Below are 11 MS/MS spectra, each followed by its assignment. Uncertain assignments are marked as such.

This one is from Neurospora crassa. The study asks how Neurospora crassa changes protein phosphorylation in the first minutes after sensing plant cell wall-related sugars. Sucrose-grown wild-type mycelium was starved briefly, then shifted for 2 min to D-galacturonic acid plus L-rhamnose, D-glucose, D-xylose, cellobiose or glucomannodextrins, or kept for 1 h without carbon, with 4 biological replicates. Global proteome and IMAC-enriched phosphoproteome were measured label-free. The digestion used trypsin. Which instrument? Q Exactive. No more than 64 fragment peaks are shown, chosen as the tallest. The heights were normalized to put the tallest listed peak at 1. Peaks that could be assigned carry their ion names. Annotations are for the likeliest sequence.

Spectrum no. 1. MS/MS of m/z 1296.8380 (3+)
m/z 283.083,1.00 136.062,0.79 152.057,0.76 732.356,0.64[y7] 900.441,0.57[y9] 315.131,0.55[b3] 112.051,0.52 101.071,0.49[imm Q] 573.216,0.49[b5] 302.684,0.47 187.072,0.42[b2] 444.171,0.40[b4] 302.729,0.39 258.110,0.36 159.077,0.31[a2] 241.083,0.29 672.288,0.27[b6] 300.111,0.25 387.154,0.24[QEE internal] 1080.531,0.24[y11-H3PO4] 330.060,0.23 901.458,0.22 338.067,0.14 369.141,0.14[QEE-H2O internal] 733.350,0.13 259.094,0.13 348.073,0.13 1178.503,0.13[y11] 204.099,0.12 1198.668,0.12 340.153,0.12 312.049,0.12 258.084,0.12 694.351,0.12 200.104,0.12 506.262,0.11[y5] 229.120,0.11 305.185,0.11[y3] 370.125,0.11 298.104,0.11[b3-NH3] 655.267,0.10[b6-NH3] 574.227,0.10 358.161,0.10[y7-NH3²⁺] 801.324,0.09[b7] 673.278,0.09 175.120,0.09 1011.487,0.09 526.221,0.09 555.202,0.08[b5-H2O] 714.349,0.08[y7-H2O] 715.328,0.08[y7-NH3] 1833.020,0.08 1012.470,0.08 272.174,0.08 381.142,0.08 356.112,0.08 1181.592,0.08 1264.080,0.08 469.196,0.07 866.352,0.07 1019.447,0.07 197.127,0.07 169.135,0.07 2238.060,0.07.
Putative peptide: DAQEEVEAPVPEDSHNADETAGS[Phospho]AT[Phospho]PT[Phospho]PAPESNGTK (20%); alternatively DAQEEVEAPVPEDSHNADET[Phospho]AGS[Phospho]ATPT[Phospho]PAPESNGTK (15%); alternatively DAQEEVEAPVPEDS[Phospho]HNADETAGS[Phospho]ATPT[Phospho]PAPESNGTK (15%); alternatively DAQEEVEAPVPEDSHNADET[Phospho]AGSAT[Phospho]PT[Phospho]PAPESNGTK (10%)
Measured neutral mass: 3887.492 Da

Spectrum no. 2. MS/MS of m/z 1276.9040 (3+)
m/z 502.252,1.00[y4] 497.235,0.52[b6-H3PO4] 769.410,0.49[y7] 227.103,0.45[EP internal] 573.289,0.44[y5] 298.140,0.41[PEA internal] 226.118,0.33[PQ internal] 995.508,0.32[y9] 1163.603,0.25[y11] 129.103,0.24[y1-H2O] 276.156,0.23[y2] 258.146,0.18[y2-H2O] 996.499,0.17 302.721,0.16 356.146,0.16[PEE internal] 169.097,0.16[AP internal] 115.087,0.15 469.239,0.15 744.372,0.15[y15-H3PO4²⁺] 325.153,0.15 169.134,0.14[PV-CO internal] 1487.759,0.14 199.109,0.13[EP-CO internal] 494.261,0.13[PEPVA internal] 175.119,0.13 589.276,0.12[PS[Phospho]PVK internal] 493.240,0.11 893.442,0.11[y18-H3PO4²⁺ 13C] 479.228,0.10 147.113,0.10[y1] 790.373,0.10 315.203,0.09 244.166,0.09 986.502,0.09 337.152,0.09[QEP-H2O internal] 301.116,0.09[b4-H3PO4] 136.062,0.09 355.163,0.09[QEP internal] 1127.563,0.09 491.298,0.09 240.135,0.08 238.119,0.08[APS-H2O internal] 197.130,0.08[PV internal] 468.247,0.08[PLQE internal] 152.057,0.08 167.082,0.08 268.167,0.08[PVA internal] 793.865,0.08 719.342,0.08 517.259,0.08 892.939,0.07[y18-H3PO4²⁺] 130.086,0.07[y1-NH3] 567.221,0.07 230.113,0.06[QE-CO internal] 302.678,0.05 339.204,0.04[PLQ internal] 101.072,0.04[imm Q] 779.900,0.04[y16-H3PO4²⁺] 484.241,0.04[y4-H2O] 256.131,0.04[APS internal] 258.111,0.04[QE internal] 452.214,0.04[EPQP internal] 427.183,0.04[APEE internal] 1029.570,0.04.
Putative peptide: SSGS[Phospho]PVPS[Phospho]PVKAPLQEPQPEAPSAS[Phospho]PAPEPVAPEEK (60%); alternatively SSGS[Phospho]PVPS[Phospho]PVKAPLQEPQPEAPS[Phospho]ASPAPEPVAPEEK (10%); alternatively SS[Phospho]GSPVPS[Phospho]PVKAPLQEPQPEAPSAS[Phospho]PAPEPVAPEEK (10%); alternatively S[Phospho]SGSPVPS[Phospho]PVKAPLQEPQPEAPSAS[Phospho]PAPEPVAPEEK (5%)
Measured neutral mass: 3827.690 Da

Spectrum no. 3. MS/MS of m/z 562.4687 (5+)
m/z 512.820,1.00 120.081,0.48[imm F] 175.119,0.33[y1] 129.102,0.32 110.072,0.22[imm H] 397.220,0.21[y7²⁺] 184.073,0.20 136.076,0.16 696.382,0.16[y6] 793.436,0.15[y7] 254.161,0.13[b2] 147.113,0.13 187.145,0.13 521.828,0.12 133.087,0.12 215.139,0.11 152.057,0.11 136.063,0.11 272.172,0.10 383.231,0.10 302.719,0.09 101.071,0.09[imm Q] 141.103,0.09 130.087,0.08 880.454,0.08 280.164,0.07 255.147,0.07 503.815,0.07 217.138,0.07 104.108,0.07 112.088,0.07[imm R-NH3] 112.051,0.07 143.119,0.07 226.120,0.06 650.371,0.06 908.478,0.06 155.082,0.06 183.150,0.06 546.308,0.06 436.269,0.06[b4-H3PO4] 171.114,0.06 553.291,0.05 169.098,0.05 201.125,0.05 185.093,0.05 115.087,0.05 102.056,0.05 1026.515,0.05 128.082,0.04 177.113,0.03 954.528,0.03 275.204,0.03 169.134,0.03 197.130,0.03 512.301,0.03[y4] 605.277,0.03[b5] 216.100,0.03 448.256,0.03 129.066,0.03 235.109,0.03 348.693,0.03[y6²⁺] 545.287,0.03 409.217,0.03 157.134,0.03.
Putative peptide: RPS[Phospho]IATTSSSQNLDNGSFAPPSSIHR at M+1 (55%); alternatively RPSIATTSSSQNLDNGS[Phospho]FAPPSSIHR at M+1 (10%); alternatively RPSIATTSSS[Phospho]QNLDNGSFAPPSSIHR at M+1 (5%)
Measured neutral mass: 2807.307 Da (M+1 peak)

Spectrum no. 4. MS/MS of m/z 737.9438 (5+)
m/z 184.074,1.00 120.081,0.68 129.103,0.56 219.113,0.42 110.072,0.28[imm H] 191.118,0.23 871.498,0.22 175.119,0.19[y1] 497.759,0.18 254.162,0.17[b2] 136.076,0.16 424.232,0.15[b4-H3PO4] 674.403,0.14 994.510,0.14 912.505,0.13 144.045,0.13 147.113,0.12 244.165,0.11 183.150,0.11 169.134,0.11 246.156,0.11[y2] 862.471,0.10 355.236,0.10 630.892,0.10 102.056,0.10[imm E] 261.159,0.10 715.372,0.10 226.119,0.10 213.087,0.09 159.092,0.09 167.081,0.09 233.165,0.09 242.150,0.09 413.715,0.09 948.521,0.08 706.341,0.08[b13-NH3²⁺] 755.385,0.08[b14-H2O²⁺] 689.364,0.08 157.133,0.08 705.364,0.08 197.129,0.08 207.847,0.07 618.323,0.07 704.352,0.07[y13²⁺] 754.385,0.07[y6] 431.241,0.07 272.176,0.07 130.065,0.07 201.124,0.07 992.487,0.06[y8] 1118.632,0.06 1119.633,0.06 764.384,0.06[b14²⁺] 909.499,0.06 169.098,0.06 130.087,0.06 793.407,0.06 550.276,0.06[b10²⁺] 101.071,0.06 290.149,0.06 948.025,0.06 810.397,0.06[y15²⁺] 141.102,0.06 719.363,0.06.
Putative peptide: RPST[Phospho]PGGRPIPMTVVEET[Phospho]PDSTGAVTHHEIEAR at M+1 (45%); alternatively RPS[Phospho]TPGGRPIPMTVVEET[Phospho]PDSTGAVTHHEIEAR at M+1 (25%); alternatively RPST[Phospho]PGGRPIPMT[Phospho]VVEETPDSTGAVTHHEIEAR at M+1 (10%); alternatively RPS[Phospho]TPGGRPIPMT[Phospho]VVEETPDSTGAVTHHEIEAR at M+1 (5%)
Measured neutral mass: 3684.683 Da (M+1 peak)

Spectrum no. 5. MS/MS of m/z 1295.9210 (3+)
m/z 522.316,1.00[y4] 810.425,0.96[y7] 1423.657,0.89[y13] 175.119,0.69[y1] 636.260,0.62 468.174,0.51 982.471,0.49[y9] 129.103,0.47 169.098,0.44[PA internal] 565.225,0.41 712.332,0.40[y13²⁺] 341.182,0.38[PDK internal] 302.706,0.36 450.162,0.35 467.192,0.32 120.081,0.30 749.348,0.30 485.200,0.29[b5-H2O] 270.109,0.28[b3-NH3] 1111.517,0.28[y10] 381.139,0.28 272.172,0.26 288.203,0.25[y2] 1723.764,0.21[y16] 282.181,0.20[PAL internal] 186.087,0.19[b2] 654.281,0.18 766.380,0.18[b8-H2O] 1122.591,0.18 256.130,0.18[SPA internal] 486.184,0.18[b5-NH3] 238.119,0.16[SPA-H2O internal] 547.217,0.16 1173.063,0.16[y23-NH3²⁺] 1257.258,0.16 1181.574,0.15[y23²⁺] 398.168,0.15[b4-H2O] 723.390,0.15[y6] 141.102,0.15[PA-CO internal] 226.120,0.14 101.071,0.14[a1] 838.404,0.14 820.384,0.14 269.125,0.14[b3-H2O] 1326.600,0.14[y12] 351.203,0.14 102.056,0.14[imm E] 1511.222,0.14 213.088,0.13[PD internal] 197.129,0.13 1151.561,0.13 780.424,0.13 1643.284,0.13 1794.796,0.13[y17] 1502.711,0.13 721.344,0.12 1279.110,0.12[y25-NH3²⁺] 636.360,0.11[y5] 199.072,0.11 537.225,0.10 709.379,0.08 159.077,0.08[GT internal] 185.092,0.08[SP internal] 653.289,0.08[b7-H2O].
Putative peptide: QGTESPALATSST[Phospho]PDKPASLAAGNEPSQEGDSSNPHIR at M+1 (40%); alternatively QGTESPALATSS[Phospho]TPDKPASLAAGNEPSQEGDSSNPHIR at M+1 (20%); alternatively QGTESPALATS[Phospho]STPDKPASLAAGNEPSQEGDSSNPHIR at M+1 (15%); alternatively QGTESPALAT[Phospho]SSTPDKPASLAAGNEPSQEGDSSNPHIR at M+1 (10%)
Measured neutral mass: 3884.741 Da (M+1 peak)

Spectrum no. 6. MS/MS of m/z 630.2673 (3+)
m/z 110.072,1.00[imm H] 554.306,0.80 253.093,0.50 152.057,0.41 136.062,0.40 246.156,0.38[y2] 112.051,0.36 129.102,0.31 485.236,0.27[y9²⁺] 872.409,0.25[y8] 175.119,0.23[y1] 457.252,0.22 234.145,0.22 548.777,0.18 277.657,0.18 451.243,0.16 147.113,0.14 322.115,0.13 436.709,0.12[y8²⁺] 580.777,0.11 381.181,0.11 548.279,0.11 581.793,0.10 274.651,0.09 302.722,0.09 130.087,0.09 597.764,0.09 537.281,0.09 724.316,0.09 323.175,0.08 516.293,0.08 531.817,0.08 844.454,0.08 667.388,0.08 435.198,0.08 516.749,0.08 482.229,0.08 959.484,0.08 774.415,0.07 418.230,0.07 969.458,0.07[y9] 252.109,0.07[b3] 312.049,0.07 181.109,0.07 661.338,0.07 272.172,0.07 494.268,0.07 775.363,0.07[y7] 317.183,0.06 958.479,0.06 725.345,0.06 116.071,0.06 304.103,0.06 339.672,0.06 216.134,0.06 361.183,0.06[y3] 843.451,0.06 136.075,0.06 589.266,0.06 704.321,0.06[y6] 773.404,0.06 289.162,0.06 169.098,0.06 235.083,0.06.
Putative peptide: GGHNTS[Phospho]PSTPPAEVDDAR at M+1 (45%); alternatively GGHNT[Phospho]SPSTPPAEVDDAR at M+1 (15%); alternatively GGHNTSPS[Phospho]TPPAEVDDAR at M+1 (15%); alternatively GGHNTSPST[Phospho]PPAEVDDAR at M+1 (15%)
Measured neutral mass: 1887.780 Da (M+1 peak)

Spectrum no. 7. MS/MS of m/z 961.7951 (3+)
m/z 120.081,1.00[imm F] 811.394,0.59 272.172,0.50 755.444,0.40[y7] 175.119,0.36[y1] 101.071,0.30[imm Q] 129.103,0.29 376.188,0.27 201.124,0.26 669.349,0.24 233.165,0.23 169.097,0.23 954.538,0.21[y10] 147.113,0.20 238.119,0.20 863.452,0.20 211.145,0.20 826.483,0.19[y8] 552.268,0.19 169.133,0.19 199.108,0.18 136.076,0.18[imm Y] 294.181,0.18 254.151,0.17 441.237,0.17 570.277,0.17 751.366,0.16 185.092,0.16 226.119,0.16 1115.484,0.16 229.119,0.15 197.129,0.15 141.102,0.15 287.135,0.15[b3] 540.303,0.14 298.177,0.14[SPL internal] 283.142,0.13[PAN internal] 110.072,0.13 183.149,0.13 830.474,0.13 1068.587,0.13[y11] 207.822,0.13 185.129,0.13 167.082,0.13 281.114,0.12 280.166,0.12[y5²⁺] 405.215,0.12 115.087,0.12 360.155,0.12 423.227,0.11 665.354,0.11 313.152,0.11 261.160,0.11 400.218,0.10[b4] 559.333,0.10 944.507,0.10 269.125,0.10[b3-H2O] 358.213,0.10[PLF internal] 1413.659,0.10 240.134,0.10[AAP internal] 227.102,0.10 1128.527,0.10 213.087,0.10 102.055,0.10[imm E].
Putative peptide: ASQLASSPLFYEPSS[Phospho]PANGAAPVSSPLR at M+2 (25%); alternatively ASQLASS[Phospho]PLFYEPSSPANGAAPVSSPLR at M+2 (25%); alternatively ASQLASSPLFY[Phospho]EPSSPANGAAPVSSPLR at M+2 (15%); alternatively ASQLAS[Phospho]SPLFYEPSSPANGAAPVSSPLR at M+2 (10%)
Measured neutral mass: 2882.363 Da (M+2 peak)

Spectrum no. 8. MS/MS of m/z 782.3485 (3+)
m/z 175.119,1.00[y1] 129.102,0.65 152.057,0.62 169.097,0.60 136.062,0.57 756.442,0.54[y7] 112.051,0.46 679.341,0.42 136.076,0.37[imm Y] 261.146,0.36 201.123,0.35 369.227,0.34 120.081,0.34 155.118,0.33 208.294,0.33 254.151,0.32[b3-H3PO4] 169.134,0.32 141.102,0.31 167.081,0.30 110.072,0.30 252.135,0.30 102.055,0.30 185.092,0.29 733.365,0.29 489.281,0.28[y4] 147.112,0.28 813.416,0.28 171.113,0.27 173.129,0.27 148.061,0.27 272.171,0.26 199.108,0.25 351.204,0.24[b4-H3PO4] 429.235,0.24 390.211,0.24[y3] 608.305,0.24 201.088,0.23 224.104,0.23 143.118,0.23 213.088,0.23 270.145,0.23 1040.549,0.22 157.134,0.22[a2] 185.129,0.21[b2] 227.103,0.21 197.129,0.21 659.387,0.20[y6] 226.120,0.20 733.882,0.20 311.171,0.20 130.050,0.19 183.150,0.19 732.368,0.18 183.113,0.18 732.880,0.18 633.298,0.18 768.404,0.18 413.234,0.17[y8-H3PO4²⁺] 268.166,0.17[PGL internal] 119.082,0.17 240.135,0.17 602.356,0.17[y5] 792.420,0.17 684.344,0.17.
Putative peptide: AIS[Phospho]PMPSPANGGPYS[Phospho]PGLVSQR at M+2 (45%); alternatively AISPMPS[Phospho]PANGGPYS[Phospho]PGLVSQR at M+2 (30%); alternatively AISPMPSPANGGPY[Phospho]S[Phospho]PGLVSQR at M+2 (5%)
Measured neutral mass: 2344.024 Da (M+2 peak)

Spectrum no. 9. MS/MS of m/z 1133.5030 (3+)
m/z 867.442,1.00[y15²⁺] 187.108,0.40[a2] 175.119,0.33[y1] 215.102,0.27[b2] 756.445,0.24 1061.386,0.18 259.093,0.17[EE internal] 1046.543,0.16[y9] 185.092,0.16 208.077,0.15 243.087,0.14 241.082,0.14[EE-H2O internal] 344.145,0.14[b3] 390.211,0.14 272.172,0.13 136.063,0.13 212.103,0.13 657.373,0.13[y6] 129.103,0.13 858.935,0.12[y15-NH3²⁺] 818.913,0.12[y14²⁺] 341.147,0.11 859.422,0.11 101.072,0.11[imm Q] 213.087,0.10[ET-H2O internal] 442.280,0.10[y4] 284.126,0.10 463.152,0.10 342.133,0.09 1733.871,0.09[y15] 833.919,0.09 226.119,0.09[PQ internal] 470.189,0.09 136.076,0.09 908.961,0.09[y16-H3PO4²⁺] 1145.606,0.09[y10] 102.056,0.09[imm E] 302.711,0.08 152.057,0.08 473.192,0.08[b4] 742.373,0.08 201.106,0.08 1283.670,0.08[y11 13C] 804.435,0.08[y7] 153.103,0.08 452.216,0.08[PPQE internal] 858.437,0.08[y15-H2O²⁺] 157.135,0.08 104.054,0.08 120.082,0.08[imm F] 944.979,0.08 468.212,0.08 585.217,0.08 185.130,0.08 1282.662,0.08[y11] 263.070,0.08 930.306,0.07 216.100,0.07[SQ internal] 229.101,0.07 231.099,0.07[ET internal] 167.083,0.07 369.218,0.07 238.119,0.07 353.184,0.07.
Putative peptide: DVEETS[Phospho]QVNSLEAT[Phospho]PPQEHVNQFSQGPLR at M+2 (35%); alternatively DVEETSQVNS[Phospho]LEAT[Phospho]PPQEHVNQFSQGPLR at M+2 (30%); alternatively DVEET[Phospho]SQVNSLEAT[Phospho]PPQEHVNQFSQGPLR at M+2 (15%)
Measured neutral mass: 3397.487 Da (M+2 peak)

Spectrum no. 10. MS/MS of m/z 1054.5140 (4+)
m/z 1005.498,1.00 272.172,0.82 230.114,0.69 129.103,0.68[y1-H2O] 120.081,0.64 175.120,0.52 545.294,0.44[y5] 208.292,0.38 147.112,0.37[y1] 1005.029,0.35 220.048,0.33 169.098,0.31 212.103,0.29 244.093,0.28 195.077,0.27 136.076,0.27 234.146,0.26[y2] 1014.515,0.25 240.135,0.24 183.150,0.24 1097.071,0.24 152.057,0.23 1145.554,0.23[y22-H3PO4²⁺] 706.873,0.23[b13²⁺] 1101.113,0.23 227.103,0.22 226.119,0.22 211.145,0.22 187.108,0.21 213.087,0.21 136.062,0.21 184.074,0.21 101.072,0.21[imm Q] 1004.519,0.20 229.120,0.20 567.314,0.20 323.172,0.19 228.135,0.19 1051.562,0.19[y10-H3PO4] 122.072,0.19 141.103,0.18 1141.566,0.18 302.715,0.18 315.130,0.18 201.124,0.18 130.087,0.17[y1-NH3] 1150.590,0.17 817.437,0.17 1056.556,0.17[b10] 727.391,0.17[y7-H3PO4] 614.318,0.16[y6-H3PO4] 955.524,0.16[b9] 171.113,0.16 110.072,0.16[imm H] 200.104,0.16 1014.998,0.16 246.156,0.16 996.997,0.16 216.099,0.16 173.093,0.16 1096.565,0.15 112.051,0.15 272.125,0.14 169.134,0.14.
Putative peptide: KLEAATNNLTLNEAQTLPPSPHETGVVAS[Phospho]PINIS[Phospho]PVDSK at M+2 (45%); alternatively KLEAATNNLTLNEAQTLPPS[Phospho]PHETGVVASPINIS[Phospho]PVDSK at M+2 (20%); alternatively KLEAATNNLTLNEAQ[Deamidated]TLPPS[Phospho]PHETGVVASPINIS[Phospho]PVDSK at M+1 (10%); alternatively KLEAATNNLTLN[Deamidated]EAQTLPPS[Phospho]PHETGVVASPINIS[Phospho]PVDSK at M+1 (5%)
Measured neutral mass: 4214.027 Da (M+2 peak)

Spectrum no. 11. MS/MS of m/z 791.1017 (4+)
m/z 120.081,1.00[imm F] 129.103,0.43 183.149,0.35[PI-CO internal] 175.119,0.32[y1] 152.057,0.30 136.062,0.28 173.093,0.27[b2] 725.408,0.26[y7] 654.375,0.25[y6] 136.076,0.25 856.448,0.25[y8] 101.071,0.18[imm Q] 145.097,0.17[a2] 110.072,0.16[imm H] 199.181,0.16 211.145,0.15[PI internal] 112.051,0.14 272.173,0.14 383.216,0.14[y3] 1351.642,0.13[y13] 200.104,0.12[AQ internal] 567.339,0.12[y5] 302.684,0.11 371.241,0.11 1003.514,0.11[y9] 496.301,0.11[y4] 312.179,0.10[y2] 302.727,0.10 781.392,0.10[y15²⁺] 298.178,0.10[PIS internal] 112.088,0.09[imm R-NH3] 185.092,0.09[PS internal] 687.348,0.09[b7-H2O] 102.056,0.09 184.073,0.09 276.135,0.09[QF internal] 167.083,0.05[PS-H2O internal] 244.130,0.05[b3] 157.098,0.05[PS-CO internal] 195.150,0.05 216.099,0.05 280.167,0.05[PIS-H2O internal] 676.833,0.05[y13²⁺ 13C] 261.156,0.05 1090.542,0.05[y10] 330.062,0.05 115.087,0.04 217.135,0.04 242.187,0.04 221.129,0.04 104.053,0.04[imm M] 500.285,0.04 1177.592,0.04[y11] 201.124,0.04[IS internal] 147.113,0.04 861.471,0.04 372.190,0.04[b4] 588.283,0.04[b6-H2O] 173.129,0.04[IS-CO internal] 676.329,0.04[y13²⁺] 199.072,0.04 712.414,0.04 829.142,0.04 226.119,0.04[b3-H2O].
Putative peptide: TAAQFSVS[Phospho]PSTFQS[Phospho]PISSSSFMASALAHR at M+1 (40%); alternatively TAAQFS[Phospho]VSPSTFQS[Phospho]PISSSSFMASALAHR at M+1 (15%); alternatively TAAQFS[Phospho]VS[Phospho]PSTFQSPISSSSFMASALAHR at M+1 (10%); alternatively TAAQFSVSPS[Phospho]TFQS[Phospho]PISSSSFMASALAHR at M+1 (10%)
Measured neutral mass: 3160.378 Da (M+1 peak)